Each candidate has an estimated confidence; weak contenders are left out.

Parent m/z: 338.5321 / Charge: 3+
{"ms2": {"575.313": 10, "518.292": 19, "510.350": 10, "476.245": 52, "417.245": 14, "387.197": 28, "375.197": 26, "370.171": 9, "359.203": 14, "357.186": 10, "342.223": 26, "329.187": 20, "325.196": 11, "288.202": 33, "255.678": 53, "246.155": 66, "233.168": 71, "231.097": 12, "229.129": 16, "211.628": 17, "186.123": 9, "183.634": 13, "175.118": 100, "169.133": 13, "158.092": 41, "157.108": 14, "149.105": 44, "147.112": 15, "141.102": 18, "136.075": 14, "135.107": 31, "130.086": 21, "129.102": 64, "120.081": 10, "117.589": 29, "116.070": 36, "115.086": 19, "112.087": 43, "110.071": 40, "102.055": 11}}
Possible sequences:
1) [Carbamidomethyl]-RKPVTEAR: toss-up
2) RK[Carbamidomethyl]PVTEAR: long shot
The fragments leave the site open.
Precursor neutral mass: 1012.574 Da
Peak labels under the best match: y1+ at 175.118 | y2+ at 246.155 | y4+ at 476.245 | imm. R-NH3 at 112.087 | y1-NH3+ at 158.092 | b2+ at 342.223 | y3+ at 375.197 | b3-NH3++ at 211.628 | y2-NH3+ at 229.129 | y1-H2O+ at 157.108 | b2-NH3+ at 325.196 | imm. E at 102.055 | y5+ at 575.313 | y3-H2O+ at 357.186

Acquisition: Species listed for the study: Mycobacterium tuberculosis and Homo sapiens. Recorded for this sample: extract: FASP tryptic digest. Proteolysis: trypsin. Run on Q Exactive, fragmented with HCD.